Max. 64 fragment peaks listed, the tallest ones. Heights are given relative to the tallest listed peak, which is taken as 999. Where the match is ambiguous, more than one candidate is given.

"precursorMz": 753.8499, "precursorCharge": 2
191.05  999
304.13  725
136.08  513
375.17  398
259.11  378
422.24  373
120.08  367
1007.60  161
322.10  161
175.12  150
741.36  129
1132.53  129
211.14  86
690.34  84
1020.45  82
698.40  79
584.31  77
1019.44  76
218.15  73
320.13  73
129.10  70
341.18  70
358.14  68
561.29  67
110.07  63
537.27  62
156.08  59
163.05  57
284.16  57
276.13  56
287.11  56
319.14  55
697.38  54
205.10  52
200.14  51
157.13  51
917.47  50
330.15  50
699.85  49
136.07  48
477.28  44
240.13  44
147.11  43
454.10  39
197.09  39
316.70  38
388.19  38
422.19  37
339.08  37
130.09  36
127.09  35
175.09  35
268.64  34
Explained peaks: y1 = 147.11 | y2 = 218.15 | y4 = 422.24 | y5 = 537.27 | y7 = 741.36 | y9 = 1019.44 | y10 = 1132.53 | b1 = 191.05 | b2 = 304.13 | b3 = 375.17 | y1-H2O = 129.10 | y1-NH3 = 130.09 | y2-H2O = 200.14 | b2-CH4SO = 240.13 | a1 = 163.05 | a2 = 276.13 | int(GF) = 205.10 | int(DGF) = 320.13 | imm. F = 120.08 | imm. Y = 136.08 | y9 13C = 1020.45
Interpretation: [+43.0058]-M[+15.9949]LAIYDGFDGFAK, confident, 99%
Theoretical neutral mass: 1505.6861 Da | Precursor error: -0.5 ppm | Matched intensity: 65% | Precursor neutral mass: 1505.685 Da

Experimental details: The sample was obtained from Homo sapiens. Conditions of this sample: material: lung tissue; clinical group: lung squamous cell carcinoma tumor; method: label-free LC-MS/MS, Q Exactive, basic reversed-phase fractionation; fraction: bRPLC fraction 06. Digestion of the proteins employed trypsin. Ion dissociation was performed by HCD.